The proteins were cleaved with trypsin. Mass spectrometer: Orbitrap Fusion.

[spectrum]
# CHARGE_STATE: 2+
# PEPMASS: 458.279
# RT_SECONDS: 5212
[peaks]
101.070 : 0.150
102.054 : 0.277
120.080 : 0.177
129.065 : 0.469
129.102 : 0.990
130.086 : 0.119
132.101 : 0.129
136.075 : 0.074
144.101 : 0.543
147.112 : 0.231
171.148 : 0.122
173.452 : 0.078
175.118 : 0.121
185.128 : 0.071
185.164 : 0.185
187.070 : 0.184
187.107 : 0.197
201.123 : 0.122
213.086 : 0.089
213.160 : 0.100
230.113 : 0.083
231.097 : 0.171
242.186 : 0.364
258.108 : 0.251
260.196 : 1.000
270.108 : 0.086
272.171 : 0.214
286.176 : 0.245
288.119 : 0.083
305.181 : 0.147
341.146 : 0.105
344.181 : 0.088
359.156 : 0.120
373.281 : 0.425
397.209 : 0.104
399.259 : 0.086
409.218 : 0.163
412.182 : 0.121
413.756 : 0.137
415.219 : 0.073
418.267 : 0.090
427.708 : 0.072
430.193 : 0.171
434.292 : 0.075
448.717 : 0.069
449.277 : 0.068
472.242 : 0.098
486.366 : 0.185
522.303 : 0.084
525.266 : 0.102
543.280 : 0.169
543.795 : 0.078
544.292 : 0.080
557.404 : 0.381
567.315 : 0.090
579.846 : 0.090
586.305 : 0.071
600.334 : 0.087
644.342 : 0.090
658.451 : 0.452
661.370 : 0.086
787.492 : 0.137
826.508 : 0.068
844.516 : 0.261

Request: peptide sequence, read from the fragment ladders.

The precursor appears at m/z 458.279 with charge 2+; its neutral mass is 914.543 Da.

Here is the y series, read from the C-terminus and starting from water plus a proton (19.018):
y1 132.101: +113.083 = L/I
y2 260.196: +128.095 = K
y3 373.281: +113.085 = L/I
y4 486.366: +113.085 = L/I
y5 557.404: +71.038 = A
y6 658.451: +101.047 = T
y7 787.492: +129.041 = E
y8 844.516: +57.024 = G
Delta mass, final y ion to intact peptide (MH+): 71.03 = A

b ions read from the N-terminal end; the starting point is a proton (1.007):
b? 129.065: +128.058 = a gap that fits Q, or A + G (order open)
b? 258.108: +129.043 = E
b? 359.156: +101.048 = T
b? 430.193: +71.037 = A
b? 543.280: +113.087 = L/I
Subtract the last b ion from the whole peptide (MH+, less water): 354.26 = a gap, left open

The peptide that matches is AGETAIIKL, with a calculated mass of 914.544 Da. The mass differences alone cannot distinguish L from I.

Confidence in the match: 0.99
Labelled peaks: 101.070 a2; 102.054 Imm-E; 129.065 b2; 132.101 y1; 185.128 int AI; 187.070 int GE; 213.086 int ET-H2O; 230.113 a3; 231.097 int ET; 242.186 y2-H2O; 258.108 b3; 260.196 y2; 270.108 int GET-H2O; 286.176 int TAI; 288.119 int GET; 341.146 b4-H2O; 359.156 b4; 373.281 y3; 399.259 int TAII; 412.182 b5-H2O; 413.756 y8-H2O^2; 415.219 int ETAI; 430.193 b5; 449.277 precursor-H2O^2; 486.366 y4; 525.266 b6-H2O; 543.280 b6; 557.404 y5; 658.451 y6; 787.492 y7; 826.508 y8-H2O; 844.516 y8